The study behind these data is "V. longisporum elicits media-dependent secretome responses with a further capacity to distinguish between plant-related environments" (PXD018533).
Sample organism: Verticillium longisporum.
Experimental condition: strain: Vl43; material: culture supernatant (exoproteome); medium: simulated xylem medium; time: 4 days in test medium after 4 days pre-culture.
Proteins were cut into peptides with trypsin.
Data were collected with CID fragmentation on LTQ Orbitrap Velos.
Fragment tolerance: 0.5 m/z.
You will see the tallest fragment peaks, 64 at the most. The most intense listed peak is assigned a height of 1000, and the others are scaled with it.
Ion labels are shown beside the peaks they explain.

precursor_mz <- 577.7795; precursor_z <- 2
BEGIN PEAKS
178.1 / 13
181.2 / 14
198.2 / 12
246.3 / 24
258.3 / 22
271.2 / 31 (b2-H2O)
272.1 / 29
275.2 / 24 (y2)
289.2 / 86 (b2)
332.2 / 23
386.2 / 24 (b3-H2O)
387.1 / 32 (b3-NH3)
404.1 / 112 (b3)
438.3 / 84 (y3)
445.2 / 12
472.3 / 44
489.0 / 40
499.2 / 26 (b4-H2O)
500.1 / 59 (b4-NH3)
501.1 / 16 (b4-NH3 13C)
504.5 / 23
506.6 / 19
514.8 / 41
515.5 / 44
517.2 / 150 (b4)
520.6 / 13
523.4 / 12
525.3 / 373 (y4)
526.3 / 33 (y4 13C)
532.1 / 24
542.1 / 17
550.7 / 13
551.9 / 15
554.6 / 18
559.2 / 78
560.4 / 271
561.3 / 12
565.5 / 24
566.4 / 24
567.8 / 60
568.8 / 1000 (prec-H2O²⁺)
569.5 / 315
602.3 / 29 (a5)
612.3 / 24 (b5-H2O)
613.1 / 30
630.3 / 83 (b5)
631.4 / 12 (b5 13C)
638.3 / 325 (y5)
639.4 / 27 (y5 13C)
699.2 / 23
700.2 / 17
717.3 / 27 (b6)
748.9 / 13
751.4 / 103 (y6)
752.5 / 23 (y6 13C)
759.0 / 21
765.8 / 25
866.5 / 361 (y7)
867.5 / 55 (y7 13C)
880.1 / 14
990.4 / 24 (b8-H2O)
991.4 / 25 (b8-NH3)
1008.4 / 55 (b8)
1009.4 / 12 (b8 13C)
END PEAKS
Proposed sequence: C(cam)QDILSYQK
Confidence: 0.99
Competing matches: none
Mods: carbamidomethylation on C1; Chemical formula: C49H79N13O17S; Error: +0.6 ppm; Intensity explained: 70%